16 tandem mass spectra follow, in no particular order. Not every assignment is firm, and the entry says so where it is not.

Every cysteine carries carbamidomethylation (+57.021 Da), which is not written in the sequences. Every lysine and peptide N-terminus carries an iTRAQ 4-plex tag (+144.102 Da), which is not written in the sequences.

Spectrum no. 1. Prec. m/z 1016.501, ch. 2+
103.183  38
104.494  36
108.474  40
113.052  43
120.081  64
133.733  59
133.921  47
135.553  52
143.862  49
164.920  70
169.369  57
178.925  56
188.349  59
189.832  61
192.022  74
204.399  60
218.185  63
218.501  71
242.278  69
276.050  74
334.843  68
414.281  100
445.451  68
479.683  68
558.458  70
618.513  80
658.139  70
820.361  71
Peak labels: no assignments
Best candidate: unknown
Neutral mass: 2030.987 Da

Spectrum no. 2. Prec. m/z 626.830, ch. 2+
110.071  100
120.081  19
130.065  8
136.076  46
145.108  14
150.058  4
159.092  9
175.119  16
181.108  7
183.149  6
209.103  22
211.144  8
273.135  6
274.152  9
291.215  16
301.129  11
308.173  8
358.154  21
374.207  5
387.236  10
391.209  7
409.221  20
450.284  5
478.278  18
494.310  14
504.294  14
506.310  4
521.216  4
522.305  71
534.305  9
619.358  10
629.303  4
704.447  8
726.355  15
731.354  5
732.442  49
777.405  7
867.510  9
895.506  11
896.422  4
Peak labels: no assignments
Best candidate: no reliable match
Neutral mass: 1251.645 Da

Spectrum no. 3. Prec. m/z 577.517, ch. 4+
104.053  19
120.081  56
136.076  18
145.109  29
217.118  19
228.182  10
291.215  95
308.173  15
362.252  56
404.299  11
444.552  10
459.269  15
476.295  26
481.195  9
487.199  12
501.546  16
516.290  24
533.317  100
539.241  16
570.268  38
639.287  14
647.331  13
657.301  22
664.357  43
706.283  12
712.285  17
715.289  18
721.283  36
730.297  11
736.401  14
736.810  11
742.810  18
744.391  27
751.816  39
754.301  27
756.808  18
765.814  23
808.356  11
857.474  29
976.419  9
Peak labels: no assignments
Best candidate: no reliable match
Neutral mass: 2306.039 Da

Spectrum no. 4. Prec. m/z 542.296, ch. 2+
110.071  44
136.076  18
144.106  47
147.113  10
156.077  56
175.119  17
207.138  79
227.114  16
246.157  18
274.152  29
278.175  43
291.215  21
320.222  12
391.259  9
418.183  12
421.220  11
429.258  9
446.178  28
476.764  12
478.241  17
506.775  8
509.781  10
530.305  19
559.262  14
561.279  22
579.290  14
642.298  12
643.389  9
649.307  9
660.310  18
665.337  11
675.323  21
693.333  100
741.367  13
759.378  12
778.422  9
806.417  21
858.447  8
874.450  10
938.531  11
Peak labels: no assignments
Best candidate: none found
Neutral mass: 1082.577 Da

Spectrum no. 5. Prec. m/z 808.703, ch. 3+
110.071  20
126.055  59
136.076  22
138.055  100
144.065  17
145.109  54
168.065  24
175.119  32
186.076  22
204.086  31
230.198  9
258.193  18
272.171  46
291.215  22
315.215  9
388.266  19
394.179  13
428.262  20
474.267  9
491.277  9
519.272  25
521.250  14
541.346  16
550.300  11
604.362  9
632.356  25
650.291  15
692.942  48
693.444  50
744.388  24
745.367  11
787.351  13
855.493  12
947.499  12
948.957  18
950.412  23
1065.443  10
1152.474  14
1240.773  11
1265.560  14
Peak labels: no assignments
Best candidate: unidentified
Neutral mass: 2423.087 Da

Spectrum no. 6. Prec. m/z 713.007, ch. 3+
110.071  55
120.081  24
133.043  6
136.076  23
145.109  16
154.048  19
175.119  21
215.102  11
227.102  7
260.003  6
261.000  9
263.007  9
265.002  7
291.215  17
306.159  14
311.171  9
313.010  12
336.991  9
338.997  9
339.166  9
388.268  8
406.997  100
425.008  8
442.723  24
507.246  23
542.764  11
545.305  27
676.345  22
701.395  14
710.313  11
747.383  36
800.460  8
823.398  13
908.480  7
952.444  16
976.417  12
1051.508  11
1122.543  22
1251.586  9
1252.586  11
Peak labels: no assignments
Best candidate: unassigned
Neutral mass: 2135.999 Da

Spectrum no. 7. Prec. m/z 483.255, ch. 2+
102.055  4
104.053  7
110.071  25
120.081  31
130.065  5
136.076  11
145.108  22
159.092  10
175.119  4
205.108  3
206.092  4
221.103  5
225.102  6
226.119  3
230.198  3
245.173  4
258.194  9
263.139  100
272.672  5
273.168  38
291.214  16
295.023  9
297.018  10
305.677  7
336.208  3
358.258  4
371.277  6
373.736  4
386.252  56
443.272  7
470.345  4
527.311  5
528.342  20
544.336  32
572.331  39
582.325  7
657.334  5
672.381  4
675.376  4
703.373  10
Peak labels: no assignments
Best candidate: no peptide assigned
Neutral mass: 964.495 Da

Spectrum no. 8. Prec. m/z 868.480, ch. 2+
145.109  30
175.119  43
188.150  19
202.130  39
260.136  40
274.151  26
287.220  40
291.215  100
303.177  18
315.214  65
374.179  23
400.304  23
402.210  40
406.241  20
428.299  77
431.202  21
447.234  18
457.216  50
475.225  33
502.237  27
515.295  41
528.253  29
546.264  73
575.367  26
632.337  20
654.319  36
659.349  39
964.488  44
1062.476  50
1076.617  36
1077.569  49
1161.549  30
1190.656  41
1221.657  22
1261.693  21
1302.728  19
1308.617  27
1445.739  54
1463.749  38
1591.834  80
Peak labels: no assignments
Best candidate: no peptide assigned
Neutral mass: 1734.945 Da

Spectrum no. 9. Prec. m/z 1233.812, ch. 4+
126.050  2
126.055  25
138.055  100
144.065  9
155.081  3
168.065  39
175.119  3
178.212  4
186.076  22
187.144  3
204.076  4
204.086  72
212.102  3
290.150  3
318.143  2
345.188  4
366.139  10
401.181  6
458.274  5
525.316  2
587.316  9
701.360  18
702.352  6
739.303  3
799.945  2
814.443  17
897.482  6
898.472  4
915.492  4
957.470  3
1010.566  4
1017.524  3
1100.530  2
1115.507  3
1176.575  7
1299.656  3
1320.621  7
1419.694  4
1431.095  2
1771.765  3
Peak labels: no assignments
Best candidate: unknown
Neutral mass: 4931.219 Da

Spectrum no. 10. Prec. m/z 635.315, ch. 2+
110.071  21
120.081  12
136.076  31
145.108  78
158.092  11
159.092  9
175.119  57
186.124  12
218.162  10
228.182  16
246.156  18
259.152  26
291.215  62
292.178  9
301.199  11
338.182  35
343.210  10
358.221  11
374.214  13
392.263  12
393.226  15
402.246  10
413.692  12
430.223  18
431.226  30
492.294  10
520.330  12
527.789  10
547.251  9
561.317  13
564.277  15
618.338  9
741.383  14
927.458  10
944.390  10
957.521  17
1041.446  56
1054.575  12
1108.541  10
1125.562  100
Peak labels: no assignments
Best candidate: unidentified
Neutral mass: 1268.615 Da

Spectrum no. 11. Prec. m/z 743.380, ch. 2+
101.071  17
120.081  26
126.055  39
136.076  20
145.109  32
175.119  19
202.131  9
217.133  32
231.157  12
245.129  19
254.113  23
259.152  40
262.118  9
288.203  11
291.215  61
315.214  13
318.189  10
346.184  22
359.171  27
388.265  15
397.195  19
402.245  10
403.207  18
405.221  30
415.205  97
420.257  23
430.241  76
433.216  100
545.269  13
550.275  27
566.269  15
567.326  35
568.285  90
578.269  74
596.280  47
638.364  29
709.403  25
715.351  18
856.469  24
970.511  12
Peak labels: no assignments
Best candidate: no reliable match
Neutral mass: 1484.745 Da

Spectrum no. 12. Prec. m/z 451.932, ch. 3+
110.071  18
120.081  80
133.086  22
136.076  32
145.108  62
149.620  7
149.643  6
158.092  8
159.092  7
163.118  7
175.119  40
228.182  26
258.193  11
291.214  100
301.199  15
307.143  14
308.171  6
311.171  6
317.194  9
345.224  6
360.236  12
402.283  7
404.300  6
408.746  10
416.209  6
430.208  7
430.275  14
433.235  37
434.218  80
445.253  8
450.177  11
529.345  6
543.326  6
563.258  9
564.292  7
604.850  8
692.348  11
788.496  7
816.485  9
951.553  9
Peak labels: no assignments
Best candidate: no confident match
Neutral mass: 1352.774 Da

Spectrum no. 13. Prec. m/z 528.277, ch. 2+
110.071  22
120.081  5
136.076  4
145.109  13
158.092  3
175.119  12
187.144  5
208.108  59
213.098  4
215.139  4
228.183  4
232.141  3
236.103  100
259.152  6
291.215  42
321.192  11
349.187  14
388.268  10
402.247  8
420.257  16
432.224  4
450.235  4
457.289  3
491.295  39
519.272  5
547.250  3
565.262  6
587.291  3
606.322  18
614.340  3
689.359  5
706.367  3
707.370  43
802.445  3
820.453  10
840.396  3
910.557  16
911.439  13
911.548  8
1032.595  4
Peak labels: 145.109 intact tag, 175.119 y1, 519.272 precursor-18^2+, 120.081 F immonium, 840.396 y6, 587.291 b4, 158.092 y1-17
Best candidate: AQNEFFR - weak
Neutral mass: 1054.539 Da

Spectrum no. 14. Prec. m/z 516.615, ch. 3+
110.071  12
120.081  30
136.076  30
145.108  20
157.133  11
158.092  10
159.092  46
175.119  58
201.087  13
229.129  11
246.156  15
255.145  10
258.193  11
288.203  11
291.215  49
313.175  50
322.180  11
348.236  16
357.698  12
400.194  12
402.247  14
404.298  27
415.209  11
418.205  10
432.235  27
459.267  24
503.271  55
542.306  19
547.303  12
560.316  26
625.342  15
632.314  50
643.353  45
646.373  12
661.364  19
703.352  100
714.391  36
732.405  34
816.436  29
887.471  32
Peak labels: 291.215 y1, 136.076 Y immonium, 145.108 intact tag, 348.236 y2, 246.156 b1, 646.373 b5, 547.303 b4
Best candidate: TLGMVYIYDGK - weak
Neutral mass: 1546.823 Da

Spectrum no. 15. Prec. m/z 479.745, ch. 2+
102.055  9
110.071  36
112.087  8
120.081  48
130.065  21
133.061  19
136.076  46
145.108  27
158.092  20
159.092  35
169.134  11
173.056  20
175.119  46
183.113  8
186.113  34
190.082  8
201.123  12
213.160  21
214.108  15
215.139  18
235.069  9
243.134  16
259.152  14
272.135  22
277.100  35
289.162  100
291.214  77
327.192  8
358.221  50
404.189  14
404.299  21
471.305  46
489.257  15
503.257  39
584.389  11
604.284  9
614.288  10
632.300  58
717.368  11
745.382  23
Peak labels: no assignments
Best candidate: unknown
Neutral mass: 957.475 Da

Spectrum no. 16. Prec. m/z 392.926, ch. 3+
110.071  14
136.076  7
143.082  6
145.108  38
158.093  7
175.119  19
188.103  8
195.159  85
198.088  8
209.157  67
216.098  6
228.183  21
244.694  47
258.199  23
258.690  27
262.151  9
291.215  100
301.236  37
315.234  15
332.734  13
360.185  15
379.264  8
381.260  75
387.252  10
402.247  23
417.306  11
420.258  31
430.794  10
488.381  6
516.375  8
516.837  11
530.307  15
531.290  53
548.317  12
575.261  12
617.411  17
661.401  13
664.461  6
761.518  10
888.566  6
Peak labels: no assignments
Best candidate: no reliable match
Neutral mass: 1175.756 Da

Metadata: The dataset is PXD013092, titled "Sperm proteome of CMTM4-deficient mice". The biological source of the sample is Mus musculus. Cmtm4 knockout mice made by CRISPR-Cas9 show male infertility. Sperm proteins from pooled knockout and wild-type mice were compared by iTRAQ-labelled quantitative proteomics. Conditions of this sample: material: sperm; itraq mix: Cmtm4 knockout and wild type. Cleaved with trypsin. Source instrument: Q Exactive.